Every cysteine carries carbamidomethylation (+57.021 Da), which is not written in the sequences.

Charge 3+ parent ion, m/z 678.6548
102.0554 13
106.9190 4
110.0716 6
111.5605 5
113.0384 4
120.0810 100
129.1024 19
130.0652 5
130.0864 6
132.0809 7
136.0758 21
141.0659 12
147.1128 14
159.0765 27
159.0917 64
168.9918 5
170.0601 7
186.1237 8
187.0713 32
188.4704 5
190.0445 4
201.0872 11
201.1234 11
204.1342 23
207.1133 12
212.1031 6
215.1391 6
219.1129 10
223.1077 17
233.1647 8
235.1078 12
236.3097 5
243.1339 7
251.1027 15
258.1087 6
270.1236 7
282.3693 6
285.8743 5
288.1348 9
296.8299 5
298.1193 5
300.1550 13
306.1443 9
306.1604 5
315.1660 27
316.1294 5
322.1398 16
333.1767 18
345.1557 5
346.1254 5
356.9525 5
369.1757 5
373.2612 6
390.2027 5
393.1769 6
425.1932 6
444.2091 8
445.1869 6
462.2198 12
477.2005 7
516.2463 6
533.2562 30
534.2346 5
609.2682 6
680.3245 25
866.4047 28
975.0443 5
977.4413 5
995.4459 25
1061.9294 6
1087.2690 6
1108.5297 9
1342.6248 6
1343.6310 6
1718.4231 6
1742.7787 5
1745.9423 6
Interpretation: GEISYAASFIEWFAEEGK
Confidence in the match: very strong, 99%
Competing matches: -
Mods: none | Theoretical neutral mass: 2032.9418 Da | Precursor mass error: +0.4 ppm | Explained intensity: 79% | Source protein: Succinate-semialdehyde dehydrogenase [NADP(+)] GabD (gabD, P25526) | Protein's organism: Escherichia coli | Neutral mass: 2032.943 Da
Annotation: 102.0554 is imm(E), 120.0810 is imm(F), 129.1024 is y1-H2O, 130.0864 is y1-NH3, 136.0758 is imm(Y), 147.1128 is y1, 159.0765 is a2, 159.0917 is imm(W), 186.1237 is y2-H2O, 187.0713 is b2, 201.0872 is int AE, 201.1234 is int IS, 204.1342 is y2, 207.1133 is int YA-CO, 215.1391 is int EI-CO, 219.1129 is int FA, 223.1077 is int SY-CO, 235.1078 is int YA, 243.1339 is int EI, 251.1027 is int SY, 288.1348 is int EW-CO, 298.1193 is int EW-H2O, 300.1550 is b3, 306.1443 is int YAA, 315.1660 is y3-H2O, 316.1294 is int EW, 322.1398 is int SYA, 333.1767 is y3, 369.1757 is b4-H2O, 390.2027 is int FIE, 393.1769 is int SYAA, 425.1932 is y7-NH3 2+, 444.2091 is y4-H2O, 462.2198 is y4, 477.2005 is int FAEE, 533.2562 is y5, 534.2346 is int EWFA, 680.3245 is y6, 866.4047 is y7, 977.4413 is y8-H2O, 995.4459 is y8, 1108.5297 is y9, 1342.6248 is y11, 1343.6310 is y11 isotope

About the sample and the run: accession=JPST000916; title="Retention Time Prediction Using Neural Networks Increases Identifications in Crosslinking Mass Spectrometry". The sample was prepared from Escherichia coli. The sample: strain: K-12 BW25113; material: cell lysate (soluble high molecular weight proteome); treatment: crosslinked with disuccinimidyl suberate; extract: SEC fractions pooled, SCX and hSAX fractionation; fraction: SCX 18, hSAX 10. enzyme=trypsin. MS instrument: Q Exactive.